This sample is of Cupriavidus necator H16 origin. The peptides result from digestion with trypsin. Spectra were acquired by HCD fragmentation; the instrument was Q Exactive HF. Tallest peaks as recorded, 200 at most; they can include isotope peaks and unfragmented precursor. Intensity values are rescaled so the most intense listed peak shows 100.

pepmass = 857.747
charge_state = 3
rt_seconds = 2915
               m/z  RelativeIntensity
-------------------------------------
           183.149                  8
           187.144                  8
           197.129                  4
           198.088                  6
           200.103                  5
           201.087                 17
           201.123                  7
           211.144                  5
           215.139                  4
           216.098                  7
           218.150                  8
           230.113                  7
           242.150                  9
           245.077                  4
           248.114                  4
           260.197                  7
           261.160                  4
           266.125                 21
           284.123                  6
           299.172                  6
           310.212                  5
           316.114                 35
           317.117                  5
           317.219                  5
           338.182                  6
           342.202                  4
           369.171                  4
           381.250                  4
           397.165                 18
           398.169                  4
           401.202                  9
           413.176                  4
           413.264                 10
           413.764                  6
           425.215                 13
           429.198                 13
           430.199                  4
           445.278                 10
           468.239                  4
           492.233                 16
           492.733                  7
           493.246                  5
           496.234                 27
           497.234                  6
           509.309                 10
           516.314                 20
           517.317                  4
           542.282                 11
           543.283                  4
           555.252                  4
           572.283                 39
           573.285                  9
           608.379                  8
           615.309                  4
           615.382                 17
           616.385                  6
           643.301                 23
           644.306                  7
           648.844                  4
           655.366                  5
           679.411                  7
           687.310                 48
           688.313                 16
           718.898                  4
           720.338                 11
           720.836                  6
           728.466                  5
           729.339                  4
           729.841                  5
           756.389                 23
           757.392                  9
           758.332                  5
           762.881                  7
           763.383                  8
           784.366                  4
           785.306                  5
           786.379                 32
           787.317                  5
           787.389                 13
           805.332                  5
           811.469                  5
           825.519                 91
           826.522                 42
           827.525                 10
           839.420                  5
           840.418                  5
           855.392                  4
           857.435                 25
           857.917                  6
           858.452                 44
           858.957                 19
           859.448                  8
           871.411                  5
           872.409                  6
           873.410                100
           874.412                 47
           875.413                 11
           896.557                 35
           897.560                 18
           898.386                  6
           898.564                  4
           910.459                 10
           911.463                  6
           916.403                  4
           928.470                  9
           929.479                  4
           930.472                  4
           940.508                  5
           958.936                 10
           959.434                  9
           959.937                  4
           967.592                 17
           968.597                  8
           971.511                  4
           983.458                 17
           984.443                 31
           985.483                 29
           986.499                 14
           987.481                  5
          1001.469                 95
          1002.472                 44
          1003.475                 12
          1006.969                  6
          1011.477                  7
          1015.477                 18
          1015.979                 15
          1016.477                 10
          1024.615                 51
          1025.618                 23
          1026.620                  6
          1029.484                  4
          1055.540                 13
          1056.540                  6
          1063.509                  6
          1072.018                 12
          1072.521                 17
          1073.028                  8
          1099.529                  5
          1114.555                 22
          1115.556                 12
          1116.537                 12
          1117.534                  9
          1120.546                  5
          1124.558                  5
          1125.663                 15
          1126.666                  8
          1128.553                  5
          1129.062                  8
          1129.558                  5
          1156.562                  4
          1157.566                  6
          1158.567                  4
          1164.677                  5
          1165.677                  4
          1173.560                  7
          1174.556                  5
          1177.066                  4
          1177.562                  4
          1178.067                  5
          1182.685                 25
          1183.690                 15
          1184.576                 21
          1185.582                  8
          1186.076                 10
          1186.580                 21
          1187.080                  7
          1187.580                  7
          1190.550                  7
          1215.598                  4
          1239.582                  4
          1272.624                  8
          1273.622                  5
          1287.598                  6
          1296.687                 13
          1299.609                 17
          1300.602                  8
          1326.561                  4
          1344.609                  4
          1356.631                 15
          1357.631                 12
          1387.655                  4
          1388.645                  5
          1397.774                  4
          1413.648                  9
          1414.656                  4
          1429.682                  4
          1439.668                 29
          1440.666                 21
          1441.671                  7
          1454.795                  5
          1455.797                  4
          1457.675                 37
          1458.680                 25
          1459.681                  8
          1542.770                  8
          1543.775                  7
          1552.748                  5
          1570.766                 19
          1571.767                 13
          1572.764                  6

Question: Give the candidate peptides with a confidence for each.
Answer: AEDLLIREDEN[Deamidated]GTIQSVDFSYR
Assignment confidence: 99%

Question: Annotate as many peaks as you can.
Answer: 873.410 [y7]; 1001.469 [y8]; 687.310 [y5]; 874.412 [y7 iso1]; 1002.472 [y8 iso1]; 572.283 [y4]; 1457.675 [b13]; 316.114 [b3]; 786.379 [y6]; 984.443 [y8-NH3]; 1439.668 [b13-H2O]; 1458.680 [b13 iso1]; 1114.555 [y9]; 1440.666 [b13-H2O iso1]; 1184.576 [b10]; 1570.766 [b14]; 1015.477 [y17++]; 1072.521 [y18++ iso1]; 983.458 [y8-H2O]; 1299.609 [b11]; 201.087 [b2]; 688.313 [y5 iso1]; 492.233 [y8-H2O++]; 1015.979 [y17++ iso1]; 1356.631 [b12]; 425.215 [y3]; 1571.767 [b14 iso1]; 787.389 [y6 iso1]; 429.198 [b4]; 1055.540 [b9]; 1003.475 [y8 iso2]; 1357.631 [b12 iso1]; 1072.018 [y18++]; 1115.556 [y9 iso1]; 875.413 [y7 iso2]; 720.338 [b13-H2O++]; 542.282 [b5]; 958.936 [y16++]; 1016.477 [y17++ iso2]; 959.434 [y16++ iso1]; 573.285 [y4 iso1]; 242.150 [int. IQ]; 401.202 [a4]; 1272.624 [y11]; 1300.602 [b11 iso1]; 1459.681 [b13 iso2]; 1185.582 [b10 iso1]; 1129.062 [y19++ iso1]; 187.144 [int. TI-CO]; 1542.770 [a14]; 1073.028 [y18++ iso2]; 216.098 [int. QS]; 492.733 [y8-H2O++ iso1]; 1441.671 [b13-H2O iso2]; 1190.550 [b21-NH3++]; 1543.775 [a14 iso1]; 338.182 [y2]; 198.088 [int. QS-H2O]; 720.836 [b13-H2O++ iso1]; 1056.540 [b9 iso1]; 1572.764 [b14 iso2]; 1006.969 [y17-NH3++]; 1063.509 [y18-NH3++]; 1128.553 [y19++]; 1178.067 [y20-H2O++ iso2]; 1273.622 [y11 iso1]; 655.366 [b6]; 940.508 [b8]; 1129.558 [y19++ iso2]; 729.841 [b13++ iso1]; 1552.748 [b14-H2O]; 317.117 [b3 iso1]; 811.469 [b7]; 729.339 [b13++]; 398.169 [int. FSY]; 1177.066 [y20-H2O++]; 197.129 [int. TI-H2O]; 1177.562 [y20-H2O++ iso1]; 855.392 [y7-H2O]; 1387.655 [y12]; 1215.598 [y10]; 959.937 [y16++ iso2]; 543.283 [b5 iso1]; 215.139 [int. TI]; 430.199 [b4 iso1]; 1429.682 [a13]; 555.252 [y4-NH3]; 245.077 [int. ED]; 342.202 [int. DLL]